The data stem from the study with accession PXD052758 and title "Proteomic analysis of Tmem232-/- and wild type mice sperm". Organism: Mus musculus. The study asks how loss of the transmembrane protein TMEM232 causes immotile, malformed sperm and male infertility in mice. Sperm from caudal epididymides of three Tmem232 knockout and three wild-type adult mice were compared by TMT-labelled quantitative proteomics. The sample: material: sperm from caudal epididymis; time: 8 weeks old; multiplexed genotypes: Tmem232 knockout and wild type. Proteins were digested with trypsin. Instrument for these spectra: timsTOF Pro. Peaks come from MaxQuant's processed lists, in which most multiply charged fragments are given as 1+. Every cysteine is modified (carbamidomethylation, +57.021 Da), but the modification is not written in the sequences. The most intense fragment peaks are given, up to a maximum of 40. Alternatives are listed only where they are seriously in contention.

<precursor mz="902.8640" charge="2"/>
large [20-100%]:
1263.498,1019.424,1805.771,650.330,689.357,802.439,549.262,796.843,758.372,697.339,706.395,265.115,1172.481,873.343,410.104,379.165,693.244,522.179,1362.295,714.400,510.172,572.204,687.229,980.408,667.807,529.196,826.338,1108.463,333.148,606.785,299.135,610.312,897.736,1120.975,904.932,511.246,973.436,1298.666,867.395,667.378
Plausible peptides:
1) NTYYN(deam)ECYFCIEK 55%
Observed mass: 1803.713 Da
Labelled peaks: b3 379.165 | y4 549.262 | y7 1019.424 | y9 1263.498